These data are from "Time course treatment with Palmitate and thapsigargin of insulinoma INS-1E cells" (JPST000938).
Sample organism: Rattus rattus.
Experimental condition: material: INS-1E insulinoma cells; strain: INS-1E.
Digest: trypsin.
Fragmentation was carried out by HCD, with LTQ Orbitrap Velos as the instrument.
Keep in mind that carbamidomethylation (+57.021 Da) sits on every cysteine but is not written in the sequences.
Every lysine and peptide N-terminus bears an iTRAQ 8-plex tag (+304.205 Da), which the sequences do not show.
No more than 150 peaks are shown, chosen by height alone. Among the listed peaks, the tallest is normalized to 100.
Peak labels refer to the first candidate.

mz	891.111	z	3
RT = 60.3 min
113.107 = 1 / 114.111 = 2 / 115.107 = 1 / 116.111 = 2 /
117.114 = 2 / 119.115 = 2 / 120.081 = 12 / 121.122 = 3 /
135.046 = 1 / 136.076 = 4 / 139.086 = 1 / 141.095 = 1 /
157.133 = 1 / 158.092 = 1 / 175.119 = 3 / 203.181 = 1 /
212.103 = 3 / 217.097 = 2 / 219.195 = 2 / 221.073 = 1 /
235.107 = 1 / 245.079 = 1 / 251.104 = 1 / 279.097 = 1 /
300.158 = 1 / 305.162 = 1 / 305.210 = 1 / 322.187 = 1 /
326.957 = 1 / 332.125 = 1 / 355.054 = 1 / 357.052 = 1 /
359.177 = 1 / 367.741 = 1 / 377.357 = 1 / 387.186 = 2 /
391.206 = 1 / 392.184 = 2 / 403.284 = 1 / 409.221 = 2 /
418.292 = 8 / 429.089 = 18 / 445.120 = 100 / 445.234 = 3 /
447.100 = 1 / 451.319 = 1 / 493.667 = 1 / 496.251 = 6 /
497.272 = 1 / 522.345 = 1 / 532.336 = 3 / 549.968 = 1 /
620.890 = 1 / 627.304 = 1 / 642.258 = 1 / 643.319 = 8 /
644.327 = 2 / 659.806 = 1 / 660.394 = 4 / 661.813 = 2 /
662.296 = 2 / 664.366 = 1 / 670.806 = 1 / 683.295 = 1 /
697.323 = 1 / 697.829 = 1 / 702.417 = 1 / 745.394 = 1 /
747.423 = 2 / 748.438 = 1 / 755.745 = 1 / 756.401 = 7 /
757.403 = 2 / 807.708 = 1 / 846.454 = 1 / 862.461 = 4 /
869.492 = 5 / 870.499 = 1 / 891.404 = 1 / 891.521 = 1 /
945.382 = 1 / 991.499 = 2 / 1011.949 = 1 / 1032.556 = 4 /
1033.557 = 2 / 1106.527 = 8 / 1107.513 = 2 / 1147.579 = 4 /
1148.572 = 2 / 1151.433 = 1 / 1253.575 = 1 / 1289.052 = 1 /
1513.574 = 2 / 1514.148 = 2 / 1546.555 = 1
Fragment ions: 113.107 = reporter | 114.111 = reporter | 115.107 = reporter | 116.111 = reporter | 117.114 = reporter | 119.115 = reporter | 121.122 = reporter | 136.076 = Y immonium | 158.092 = y1-NH3 | 175.119 = y1 | 300.158 = internal AID | 305.162 = y2-NH3 | 305.210 = cleaved tag | 322.187 = y2 | 387.186 = internal SAID | 391.206 = y3-H2O | 392.184 = y3-NH3 | 409.221 = y3 | 418.292 = b1 | 496.251 = y4 | 532.336 = b2 | 643.319 = y5 | 644.327 = y5 M+1 | 660.394 = b3 | 747.423 = b4 | 748.438 = b4 M+1 | 756.401 = y6 | 757.403 = y6 M+1 | 862.461 = b5 | 869.492 = y7 | 870.499 = y7 M+1 | 991.499 = b6 | 1032.556 = y8 | 1033.557 = y8 M+1 | 1106.527 = b7 | 1107.513 = b7 M+1 | 1147.579 = y9 | 1148.572 = y9 M+1 | 1253.575 = b8
Peptide candidates:
- LNQSDEDFSAIDYLLFSSFR, 0.99
Molecular formula: C114[13C]7H179N28[15N]O39 | Share of listed intensity explained: 37% | Bonds covered: 17 of 19 | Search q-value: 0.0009 | Neutral mass: 2670.311 Da